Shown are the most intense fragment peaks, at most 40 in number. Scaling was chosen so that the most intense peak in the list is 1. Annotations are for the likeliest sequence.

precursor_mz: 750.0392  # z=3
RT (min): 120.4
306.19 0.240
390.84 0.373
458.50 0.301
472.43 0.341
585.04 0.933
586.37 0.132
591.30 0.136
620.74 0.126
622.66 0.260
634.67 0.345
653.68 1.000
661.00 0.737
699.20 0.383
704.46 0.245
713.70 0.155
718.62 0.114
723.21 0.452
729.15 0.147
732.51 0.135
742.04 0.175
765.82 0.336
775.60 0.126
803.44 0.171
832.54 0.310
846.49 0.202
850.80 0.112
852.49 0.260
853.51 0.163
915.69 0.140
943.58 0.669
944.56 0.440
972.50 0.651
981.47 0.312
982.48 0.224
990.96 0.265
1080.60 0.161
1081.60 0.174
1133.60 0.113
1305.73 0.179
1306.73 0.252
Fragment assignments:
- 306.19: y2 +MR
- 852.49: y7
- 981.47: y8 +E
- 1080.60: y9 +V
- 1305.73: y11 +PQ
- 653.68: y11^2
- 586.37: b3 +[TMT6plex]-LNE
- 390.84: b5^2 +HG
- 943.58: b6 +Y
- 472.43: b6^2
- 585.04: b8^2 +PQ
- 634.67: b9^2 +V
- 699.20: b10^2 +E
- 850.80: b13^2 +GFV
- 718.62: b11-18^2
- 853.51: y7 13C
- 944.56: b6 13C
- 982.48: y8 13C
Call: [TMT6plex]-LNEHGYPQVEGFVQDMR [0.99]
Elemental formula: C96[13C]4H151N26[15N]O30S | Precursor mass error: +0.5 ppm | Matched intensity: 53% | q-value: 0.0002 | Precursor neutral mass: 2247.096 Da

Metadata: Material from Homo sapiens was analysed. Conditions of this sample: run type: fraction series; strain: Jurkat; material: cells; health: T-cell acute lymphoblastic leukemia cell line; time: 4 hours; tmt channels: vehicle (DMSO) x3, ALV1 1 µM, ALV2 1 µM; fraction: 16. The protease here was trypsin. Fragmentation: CID; instrument: Orbitrap Fusion Lumos. The fragment scans are low resolution (about ±0.5 m/z).